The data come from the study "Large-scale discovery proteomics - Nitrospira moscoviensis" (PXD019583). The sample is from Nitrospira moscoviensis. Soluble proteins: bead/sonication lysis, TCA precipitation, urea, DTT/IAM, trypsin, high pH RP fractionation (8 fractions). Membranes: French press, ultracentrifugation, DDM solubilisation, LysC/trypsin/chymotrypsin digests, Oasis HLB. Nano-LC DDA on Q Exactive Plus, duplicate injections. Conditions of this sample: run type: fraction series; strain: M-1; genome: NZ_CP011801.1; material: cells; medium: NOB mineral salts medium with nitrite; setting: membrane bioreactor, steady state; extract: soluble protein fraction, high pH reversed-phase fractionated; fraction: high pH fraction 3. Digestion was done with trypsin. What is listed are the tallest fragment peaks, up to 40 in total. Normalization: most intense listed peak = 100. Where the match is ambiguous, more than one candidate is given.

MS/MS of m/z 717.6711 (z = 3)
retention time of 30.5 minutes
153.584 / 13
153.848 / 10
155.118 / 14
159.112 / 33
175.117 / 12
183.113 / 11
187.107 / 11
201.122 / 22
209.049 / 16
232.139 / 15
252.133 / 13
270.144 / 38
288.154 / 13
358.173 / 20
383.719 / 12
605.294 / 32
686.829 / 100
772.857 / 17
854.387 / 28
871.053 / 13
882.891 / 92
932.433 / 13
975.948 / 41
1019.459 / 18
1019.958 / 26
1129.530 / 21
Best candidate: LSSVGYGDSRPAAANTNEEGR (0.99)
PTMs: none
Precursor error: -3.4 ppm
Explained intensity: 81%
Bonds covered: 10 of 20
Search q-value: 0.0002
Protein: OmpA-like domain-containing protein (NITMOv2_0169, A0A0K2G6X2)
Protein positions: 394-414
Precursor neutral mass: 2149.991 Da
Residues the ladder does not order: G7-D8, S9-R10, P11-E19
Explained peaks: 159.112 [internal-SV-28] | 175.117 [y1] | 183.113 [b2-18] | 187.107 [internal-SV] | 201.122 [b2] | 232.139 [y2] | 270.144 [b3-18] | 288.154 [b3] | 358.173 [internal-AANT] | 686.829 [y13^2] | 772.857 [y15^2] | 854.387 [y16^2] | 882.891 [y17^2] | 932.433 [y18^2] | 975.948 [y19^2] | 1019.459 [y20^2] | 1019.958 [y20^2 13C] | 1129.530 [y11]